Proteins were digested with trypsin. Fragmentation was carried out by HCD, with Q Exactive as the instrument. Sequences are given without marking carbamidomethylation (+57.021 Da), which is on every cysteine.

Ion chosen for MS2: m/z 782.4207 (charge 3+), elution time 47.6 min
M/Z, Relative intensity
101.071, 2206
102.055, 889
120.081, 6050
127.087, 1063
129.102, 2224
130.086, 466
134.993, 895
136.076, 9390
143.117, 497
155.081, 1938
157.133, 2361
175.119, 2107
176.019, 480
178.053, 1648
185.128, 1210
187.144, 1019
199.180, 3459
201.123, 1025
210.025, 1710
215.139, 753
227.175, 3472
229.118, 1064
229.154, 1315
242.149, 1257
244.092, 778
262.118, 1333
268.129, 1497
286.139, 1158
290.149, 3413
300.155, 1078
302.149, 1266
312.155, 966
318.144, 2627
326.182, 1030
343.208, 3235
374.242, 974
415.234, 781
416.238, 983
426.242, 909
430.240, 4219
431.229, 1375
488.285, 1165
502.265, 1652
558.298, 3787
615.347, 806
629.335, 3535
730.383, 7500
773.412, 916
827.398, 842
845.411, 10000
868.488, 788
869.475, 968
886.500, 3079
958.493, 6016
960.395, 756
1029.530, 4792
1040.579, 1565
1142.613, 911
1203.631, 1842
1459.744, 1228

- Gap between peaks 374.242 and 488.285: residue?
  Peak-to-peak difference 114.043; matches asparagine (N), residue mass 114.043.

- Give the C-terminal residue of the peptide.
  The residue is arginine (R).

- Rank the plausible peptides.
  LLFNPSTLPGYLAIDTAQSPAR
Estimated confidence: 99%

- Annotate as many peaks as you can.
  101.071 [imm(Q)] | 120.081 [imm(F)] | 127.087 [internal PG-CO] | 136.076 [imm(Y)] | 155.081 [internal PG] | 157.133 [internal LA-CO] | 175.119 [y1] | 185.128 [internal LA] | 187.144 [internal TL-CO] | 199.180 [a2] | 201.123 [internal ID-CO] | 215.139 [internal TL] | 227.175 [b2] | 229.118 [internal ID] | 262.118 [internal FN] | 268.129 [internal PST-H2O] | 286.139 [internal PST] | 300.155 [internal AID] | 318.144 [internal PGY] | 326.182 [y3-NH3] | 343.208 [y3] | 374.242 [b3] | 430.240 [y4] | 431.229 [internal LPGY] | 488.285 [b4] | 502.265 [internal PGYLA] | 558.298 [y5] | 615.347 [internal PGYLAI] | 629.335 [y6] | 730.383 [y7] | 773.412 [b7] | 827.398 [y8-H2O] | 845.411 [y8] | 868.488 [b8-H2O] | 869.475 [b8-NH3] | 886.500 [b8] | 958.493 [y9] | 1029.530 [y10] | 1040.579 [b10] | 1142.613 [y11] | 1203.631 [b11] | 1459.744 [y14]

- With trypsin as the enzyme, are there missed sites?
  There are none.

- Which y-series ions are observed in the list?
  y1, y3, y4, y5, y6, y7, y8, y9, y10, y11 and y14.